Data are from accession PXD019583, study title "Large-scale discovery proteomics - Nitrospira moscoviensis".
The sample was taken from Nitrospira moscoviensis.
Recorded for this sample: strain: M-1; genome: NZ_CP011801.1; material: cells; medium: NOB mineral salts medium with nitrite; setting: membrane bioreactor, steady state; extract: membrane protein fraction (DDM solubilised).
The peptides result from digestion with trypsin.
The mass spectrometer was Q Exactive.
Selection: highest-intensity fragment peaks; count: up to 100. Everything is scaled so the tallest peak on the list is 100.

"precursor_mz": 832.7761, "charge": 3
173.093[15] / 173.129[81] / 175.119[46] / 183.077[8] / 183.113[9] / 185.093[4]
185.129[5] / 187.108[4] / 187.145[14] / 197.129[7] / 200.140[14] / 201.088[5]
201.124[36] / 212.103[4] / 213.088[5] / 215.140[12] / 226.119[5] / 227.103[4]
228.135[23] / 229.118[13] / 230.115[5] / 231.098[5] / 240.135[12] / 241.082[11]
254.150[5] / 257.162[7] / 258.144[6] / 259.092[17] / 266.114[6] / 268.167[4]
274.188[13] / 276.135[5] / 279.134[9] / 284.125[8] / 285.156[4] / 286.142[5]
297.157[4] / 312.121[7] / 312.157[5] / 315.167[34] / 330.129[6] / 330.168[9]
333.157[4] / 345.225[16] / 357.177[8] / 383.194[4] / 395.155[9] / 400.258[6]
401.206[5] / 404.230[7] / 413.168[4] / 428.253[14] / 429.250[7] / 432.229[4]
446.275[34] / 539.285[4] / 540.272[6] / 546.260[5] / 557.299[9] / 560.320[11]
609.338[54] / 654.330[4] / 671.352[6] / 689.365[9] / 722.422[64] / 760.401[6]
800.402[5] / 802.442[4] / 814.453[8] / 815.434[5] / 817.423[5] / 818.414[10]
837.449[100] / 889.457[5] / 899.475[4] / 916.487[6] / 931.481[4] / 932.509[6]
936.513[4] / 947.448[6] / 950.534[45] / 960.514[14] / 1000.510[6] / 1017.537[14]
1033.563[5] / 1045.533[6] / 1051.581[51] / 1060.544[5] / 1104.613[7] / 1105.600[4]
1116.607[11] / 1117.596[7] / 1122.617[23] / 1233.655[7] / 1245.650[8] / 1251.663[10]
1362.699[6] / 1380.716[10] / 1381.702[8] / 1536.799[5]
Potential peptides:
1. SLNLEKFQGVEEATLDLYTAVR - 99%
PTMs: none | Calculated mass: 2495.2908 Da | Intensity explained: 82% | Cleavages seen: 18 of 21 | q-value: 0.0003 | From protein: Putative VacJ-like lipoprotein (NITMOv2_4549, A0A0K2GJ00) | Position in protein: 265-286 | Measured neutral mass: 2495.306 Da | Residues the ladder does not order: S1-L2, K6-Q8
What each peak is:
173.093 → internal AT
173.129 → a2
175.119 → y1
183.077 → internal EA-H2O
183.113 → b2-H2O
187.145 → internal TL-CO
197.129 → internal TL-H2O
200.140 → internal LN-CO
201.088 → internal EA
201.124 → b2
215.140 → internal TL
228.135 → internal LN
229.118 → internal VE
231.098 → internal EE-CO
240.135 → internal EK-H2O
241.082 → internal EE-H2O
257.162 → y2-NH3
258.144 → internal EK
259.092 → internal EE
274.188 → y2
276.135 → internal FQ
285.156 → internal QGV
286.142 → internal GVE
297.157 → b3-H2O
312.121 → internal EEA-H2O
312.157 → internal TLD-H2O
315.167 → b3
330.129 → internal EEA
330.168 → internal TLD
333.157 → internal FQG
345.225 → y3
357.177 → internal NLE
400.258 → a4
401.206 → internal ATLD
404.230 → internal KFQ
428.253 → b4
429.250 → y4-NH3
446.275 → y4
539.285 → b5-H2O
540.272 → b5-NH3
557.299 → b5
609.338 → y5
722.422 → y6
814.453 → b7-H2O
815.434 → b7-NH3
837.449 → y7
950.534 → y8
960.514 → b8
1000.510 → b9-NH3
1017.537 → b9
1033.563 → y9-H2O
1051.581 → y9
1104.613 → y10-H2O
1105.600 → y10-NH3
1116.607 → b10
1122.617 → y10
1233.655 → y11-H2O
1245.650 → b11
1251.663 → y11
1362.699 → y12-H2O
1380.716 → y12
1536.799 → y14